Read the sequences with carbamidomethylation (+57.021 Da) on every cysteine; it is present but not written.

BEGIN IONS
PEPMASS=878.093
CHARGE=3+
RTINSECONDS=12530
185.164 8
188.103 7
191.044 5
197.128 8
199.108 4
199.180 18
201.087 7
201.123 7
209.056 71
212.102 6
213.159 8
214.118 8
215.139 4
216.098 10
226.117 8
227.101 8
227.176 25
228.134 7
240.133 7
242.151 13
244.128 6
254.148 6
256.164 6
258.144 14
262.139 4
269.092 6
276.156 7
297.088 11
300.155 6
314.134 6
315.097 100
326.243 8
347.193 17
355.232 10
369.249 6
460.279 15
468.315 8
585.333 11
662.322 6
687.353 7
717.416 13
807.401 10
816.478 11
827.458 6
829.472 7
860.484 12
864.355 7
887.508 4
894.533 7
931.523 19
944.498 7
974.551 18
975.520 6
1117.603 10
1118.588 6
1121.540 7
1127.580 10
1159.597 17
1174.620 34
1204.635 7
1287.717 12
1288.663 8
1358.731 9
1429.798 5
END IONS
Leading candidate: EYSPEVHSAVDKFM[Oxidation]SAVASVLAEK, carrying a sodium ion in place of a proton (+21.982 Da) at an undetermined site
Posterior probability: 40%
Peak assignments:
| m/z | ion |
|---|---|
| 242.151 | internal AVA |
| 258.144 | y2-H2O |
| 276.156 | y2 |
| 297.088 | b2-H2O |
| 314.134 | internal SPE |
| 315.097 | b2 |
| 347.193 | y3 |
| 460.279 | y4 |
| 717.416 | y7 |
| 816.478 | y8 |
| 864.355 | b7 |
| 887.508 | y9 |
| 944.498 | y18-H2O++ |
| 974.551 | y10 |
| 1159.597 | y22++ |

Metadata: The sample under study is from Taeniopygia guttata. Conditions of this sample: run type: fraction series; extract: RIPA buffer protein extract, SDS-PAGE in-gel tryptic digest. Peptides were produced with trypsin as the protease. Fragmentation: HCD; instrument: Q Exactive.